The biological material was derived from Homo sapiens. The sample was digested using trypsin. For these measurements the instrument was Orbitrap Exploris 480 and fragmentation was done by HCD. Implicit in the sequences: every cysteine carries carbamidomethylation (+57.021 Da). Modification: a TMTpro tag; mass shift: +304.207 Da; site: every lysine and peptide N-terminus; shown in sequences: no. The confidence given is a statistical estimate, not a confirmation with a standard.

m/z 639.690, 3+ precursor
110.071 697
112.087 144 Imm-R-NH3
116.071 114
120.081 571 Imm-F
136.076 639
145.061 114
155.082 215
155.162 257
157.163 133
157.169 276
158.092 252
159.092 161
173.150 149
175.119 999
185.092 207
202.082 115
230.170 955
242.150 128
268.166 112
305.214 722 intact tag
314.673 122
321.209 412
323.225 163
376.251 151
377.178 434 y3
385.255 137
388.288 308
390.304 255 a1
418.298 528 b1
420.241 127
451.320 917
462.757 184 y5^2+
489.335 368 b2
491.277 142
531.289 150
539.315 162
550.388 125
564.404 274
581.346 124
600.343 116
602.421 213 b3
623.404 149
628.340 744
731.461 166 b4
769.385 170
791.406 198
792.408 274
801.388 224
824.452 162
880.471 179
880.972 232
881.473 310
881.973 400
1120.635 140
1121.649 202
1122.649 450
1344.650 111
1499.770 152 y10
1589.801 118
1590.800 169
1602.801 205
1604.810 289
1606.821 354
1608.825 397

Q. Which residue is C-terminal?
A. D, aspartate.

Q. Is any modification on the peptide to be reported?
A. Nope.

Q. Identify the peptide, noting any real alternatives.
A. {"IALEFDKDRSD": 0.99}

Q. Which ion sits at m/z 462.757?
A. You are looking at y5^2+ at m/z 462.757, which corresponds to the last 5 residues (KDRSD), charge 2+.

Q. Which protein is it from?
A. Serine beta-lactamase-like protein LACTB, mitochondrial (LACTB, P83111), residues 537 to 547.

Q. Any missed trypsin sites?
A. Cleavage was missed after K7 and R9, for a total of 2.